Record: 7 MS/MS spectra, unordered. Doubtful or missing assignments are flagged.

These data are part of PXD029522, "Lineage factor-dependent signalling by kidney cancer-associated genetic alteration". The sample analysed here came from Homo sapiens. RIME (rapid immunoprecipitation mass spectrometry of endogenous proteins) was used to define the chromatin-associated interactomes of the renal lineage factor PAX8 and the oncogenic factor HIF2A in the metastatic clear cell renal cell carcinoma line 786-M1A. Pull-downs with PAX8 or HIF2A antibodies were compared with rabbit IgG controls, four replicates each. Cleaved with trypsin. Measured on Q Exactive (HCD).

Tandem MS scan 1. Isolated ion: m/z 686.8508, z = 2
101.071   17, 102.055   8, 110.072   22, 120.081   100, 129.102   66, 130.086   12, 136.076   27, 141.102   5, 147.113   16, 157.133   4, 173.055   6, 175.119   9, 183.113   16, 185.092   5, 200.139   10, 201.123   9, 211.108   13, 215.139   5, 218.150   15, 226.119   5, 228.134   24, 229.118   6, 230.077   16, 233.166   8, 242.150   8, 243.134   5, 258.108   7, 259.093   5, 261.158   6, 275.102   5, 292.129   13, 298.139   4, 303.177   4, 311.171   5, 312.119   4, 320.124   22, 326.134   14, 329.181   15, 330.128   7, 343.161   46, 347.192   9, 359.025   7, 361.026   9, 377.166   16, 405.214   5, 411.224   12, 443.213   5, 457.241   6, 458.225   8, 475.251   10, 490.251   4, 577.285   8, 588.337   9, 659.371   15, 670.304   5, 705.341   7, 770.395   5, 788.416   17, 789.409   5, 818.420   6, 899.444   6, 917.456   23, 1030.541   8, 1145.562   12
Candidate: KAQEEQERAQR
Certainty: fairly high
Modified residues: none; From protein: Putative protein FAM10A5 (ST13P5, Q8NFI4)
Identified fragments:
- 101.071: immonium Q
- 102.055: immonium E
- 175.119: y1
- 183.113: b2-NH3
- 200.139: b2
- 303.177: y2
- 311.171: b3-NH3
- 457.241: b4
- 770.395: y6-NH3

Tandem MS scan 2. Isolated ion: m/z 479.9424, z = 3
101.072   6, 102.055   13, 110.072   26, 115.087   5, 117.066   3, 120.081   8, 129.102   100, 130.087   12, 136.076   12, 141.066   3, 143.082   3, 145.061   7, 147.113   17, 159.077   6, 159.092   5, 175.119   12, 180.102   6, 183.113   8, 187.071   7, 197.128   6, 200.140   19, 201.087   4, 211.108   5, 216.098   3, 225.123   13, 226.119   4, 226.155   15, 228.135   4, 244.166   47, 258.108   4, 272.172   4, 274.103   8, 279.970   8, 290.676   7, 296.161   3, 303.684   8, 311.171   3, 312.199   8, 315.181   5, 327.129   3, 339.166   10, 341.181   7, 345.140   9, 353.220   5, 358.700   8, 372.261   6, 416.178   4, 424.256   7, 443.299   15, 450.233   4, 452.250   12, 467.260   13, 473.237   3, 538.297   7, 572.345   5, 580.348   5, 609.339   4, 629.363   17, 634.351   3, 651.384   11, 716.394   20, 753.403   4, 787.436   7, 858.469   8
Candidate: LFLGGLDALYSLR
Certainty: medium
Next best: TLLHLGSSAPGKEK, very low
Identified fragments, assuming the first:
- 120.081: immonium F
- 136.076: immonium Y
- 175.119: y1
- 467.260: y8-NH3++
- 538.297: y4
- 634.351: y5-NH3
- 651.384: y5
- 716.394: b7
- 787.436: b8

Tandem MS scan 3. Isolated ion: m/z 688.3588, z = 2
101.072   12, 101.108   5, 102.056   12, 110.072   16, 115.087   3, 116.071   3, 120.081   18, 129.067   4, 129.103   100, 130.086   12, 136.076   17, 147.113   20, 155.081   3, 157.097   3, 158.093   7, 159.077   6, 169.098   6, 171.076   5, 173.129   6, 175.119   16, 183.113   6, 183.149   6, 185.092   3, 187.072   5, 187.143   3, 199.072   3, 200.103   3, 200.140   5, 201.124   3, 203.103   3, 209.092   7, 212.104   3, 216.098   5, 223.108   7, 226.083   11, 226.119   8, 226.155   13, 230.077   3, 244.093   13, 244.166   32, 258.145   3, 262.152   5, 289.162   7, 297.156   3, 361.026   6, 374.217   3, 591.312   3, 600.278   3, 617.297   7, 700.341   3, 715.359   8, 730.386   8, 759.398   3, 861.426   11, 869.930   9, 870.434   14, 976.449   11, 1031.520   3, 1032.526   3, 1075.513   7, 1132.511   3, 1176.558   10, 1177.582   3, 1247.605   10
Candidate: KATVDMLQAEGGR
Certainty: high
Modified residues: none; From protein: Microtubule-actin cross-linking factor 1, isoforms 6/7 (MACF1, O94854)
Identified fragments:
- 101.072: immonium Q
- 101.108: a1
- 102.056: immonium E
- 158.093: y1-NH3
- 175.119: y1
- 183.113: b2-NH3
- 200.140: b2
- 226.083: int EGG-H2O
- 244.093: int EGG
- 289.162: y3
- 600.278: y6-NH3
- 617.297: y6
- 730.386: y7
- 759.398: b7
- 861.426: y8
- 870.434: b8-NH3
- 976.449: y9
- 1075.513: y10
- 1176.558: y11
- 1247.605: y12

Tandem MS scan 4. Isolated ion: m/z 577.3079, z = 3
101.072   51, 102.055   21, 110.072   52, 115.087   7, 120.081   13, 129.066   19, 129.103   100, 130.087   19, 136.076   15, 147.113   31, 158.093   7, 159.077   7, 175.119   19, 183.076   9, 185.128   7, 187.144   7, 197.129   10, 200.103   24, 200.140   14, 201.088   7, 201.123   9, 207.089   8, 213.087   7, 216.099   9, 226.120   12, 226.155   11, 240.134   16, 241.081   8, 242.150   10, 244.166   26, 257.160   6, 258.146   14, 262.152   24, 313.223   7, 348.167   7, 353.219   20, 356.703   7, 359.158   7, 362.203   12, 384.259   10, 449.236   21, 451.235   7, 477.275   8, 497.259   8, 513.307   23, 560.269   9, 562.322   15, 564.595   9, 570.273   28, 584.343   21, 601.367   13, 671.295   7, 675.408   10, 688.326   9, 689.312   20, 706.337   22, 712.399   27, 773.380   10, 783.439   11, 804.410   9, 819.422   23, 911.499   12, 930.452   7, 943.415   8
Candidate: KALAEAQAQLQESSQK
Certainty: high
Modified residues: none; From protein: Serine/threonine-protein kinase N3 (PKN3, Q6P5Z2)
Identified fragments:
- 101.072: immonium Q
- 102.055: immonium E
- 129.103: y1-H2O
- 130.087: y1-NH3
- 147.113: y1
- 200.140: b2
- 257.160: y2-H2O
- 258.146: y2-NH3
- 313.223: b3
- 356.703: b7++
- 362.203: y3
- 384.259: b4
- 449.236: y4
- 513.307: b5
- 560.269: y5-H2O
- 584.343: b6
- 688.326: y6-H2O
- 689.312: y6-NH3
- 706.337: y6
- 712.399: b7
- 783.439: b8
- 819.422: y7
- 911.499: b9
- 930.452: y8-NH3

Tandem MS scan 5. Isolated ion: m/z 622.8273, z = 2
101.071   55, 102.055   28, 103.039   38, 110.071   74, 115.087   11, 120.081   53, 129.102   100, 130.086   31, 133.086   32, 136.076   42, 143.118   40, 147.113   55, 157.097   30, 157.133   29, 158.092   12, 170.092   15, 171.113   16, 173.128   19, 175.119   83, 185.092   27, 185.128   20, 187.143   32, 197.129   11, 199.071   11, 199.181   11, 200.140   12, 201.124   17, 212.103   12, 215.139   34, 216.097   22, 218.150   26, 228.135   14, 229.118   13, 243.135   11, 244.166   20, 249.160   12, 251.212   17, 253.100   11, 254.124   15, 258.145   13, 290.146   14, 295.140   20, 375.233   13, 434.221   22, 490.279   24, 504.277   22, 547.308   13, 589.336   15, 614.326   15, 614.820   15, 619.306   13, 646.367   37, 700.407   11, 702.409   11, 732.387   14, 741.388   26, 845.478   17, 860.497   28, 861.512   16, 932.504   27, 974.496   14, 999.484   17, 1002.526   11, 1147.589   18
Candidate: NREILDESLR
Certainty: fairly high
Modified residues: none; From protein: Programmed cell death 6-interacting protein (PDCD6IP, Q8WUM4)
Identified fragments:
- 102.055: immonium E
- 158.092: y1-NH3
- 175.119: y1
- 254.124: b2-NH3
- 375.233: y3
- 504.277: y4
- 614.326: precursor-NH3++
- 619.306: y5
- 732.387: y6
- 741.388: b6
- 845.478: y7

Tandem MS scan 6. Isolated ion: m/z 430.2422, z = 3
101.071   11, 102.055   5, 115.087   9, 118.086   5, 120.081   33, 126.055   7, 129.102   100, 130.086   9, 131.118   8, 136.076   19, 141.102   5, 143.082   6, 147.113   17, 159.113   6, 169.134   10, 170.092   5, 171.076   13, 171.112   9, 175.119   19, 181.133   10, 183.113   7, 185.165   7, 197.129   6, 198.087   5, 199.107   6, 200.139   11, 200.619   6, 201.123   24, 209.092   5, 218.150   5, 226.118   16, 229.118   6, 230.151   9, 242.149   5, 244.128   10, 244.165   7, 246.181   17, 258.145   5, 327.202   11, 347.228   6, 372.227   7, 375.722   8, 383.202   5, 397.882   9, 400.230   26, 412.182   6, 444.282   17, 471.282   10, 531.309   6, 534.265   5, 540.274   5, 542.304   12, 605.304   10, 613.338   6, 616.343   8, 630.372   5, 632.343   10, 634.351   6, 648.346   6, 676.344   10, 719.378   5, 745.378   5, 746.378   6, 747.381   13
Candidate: QSVDKVTSPTKV
Certainty: fairly high
Modified residues: none; From protein: Caldesmon (CALD1, Q05682)
Identified fragments:
- 101.071: a1
- 118.086: y1
- 198.087: b2-H2O
- 246.181: y2
- 347.228: y3
- 412.182: b4-H2O
- 444.282: y4
- 531.309: y5
- 540.274: b5-H2O

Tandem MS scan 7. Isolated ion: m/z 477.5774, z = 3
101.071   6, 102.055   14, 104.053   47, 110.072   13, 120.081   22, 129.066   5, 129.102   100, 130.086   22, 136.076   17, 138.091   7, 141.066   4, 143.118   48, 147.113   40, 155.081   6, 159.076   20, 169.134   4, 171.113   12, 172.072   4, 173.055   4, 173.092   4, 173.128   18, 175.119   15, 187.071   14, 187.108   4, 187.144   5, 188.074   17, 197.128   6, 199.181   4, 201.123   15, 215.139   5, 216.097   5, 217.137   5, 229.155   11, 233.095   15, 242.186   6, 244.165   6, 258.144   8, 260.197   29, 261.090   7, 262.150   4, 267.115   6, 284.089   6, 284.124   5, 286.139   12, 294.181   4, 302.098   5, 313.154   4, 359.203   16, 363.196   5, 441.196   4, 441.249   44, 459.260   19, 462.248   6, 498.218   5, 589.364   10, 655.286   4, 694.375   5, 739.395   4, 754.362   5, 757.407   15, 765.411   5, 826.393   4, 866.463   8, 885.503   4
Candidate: MEGDLKGPEVDIK
Certainty: fairly high
Modified residues: none; From protein: Neuroblast differentiation-associated protein AHNAK (AHNAK, Q09666)
Identified fragments:
- 102.055: immonium E
- 104.053: immonium M
- 129.102: y1-H2O
- 130.086: y1-NH3
- 147.113: y1
- 233.095: a2
- 242.186: y2-H2O
- 260.197: y2
- 261.090: b2
- 284.089: int EGD-H2O
- 284.124: int GPE
- 286.139: int GDL
- 302.098: int EGD
- 441.196: int PEVD
- 739.395: y7-H2O
- 757.407: y7
- 885.503: y8